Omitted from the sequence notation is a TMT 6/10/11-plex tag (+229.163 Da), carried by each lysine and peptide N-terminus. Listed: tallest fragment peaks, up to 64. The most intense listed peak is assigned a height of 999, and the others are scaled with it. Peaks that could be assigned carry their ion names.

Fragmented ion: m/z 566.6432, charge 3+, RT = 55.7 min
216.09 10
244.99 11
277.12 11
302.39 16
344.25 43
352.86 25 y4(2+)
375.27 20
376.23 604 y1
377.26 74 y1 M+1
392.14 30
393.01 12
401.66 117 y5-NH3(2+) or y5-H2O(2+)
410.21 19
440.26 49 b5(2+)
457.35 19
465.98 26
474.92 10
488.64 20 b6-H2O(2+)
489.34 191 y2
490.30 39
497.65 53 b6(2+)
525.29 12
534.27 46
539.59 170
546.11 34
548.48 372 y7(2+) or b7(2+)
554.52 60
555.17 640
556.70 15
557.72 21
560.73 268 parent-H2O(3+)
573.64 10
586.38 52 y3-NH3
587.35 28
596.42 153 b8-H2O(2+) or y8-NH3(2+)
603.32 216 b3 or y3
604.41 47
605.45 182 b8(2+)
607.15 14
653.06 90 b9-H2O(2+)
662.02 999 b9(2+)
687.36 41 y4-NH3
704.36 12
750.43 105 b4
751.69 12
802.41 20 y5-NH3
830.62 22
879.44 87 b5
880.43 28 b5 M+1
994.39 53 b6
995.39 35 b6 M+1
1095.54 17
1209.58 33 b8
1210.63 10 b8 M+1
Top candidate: EMIFEDTNLK
Chance of being right: 0.99
Mods: only the fixed ones; Chemical formula: C70[13C]8H126N14[15N]2O23S; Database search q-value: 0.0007; Order taken from the database: E1-F4, T7-N8

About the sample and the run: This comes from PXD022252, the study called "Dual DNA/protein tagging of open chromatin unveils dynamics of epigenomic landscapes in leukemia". Organism(s): Homo sapiens. Sample details: material: nuclear lysate; extract: streptavidin enrichment of biotin-tagged chromatin proteins. The proteins underwent trypsin digestion. Peptides were fragmented with CID and the spectra were recorded on LTQ Orbitrap. Fragments were measured at unit resolution, so match them within 0.5 m/z.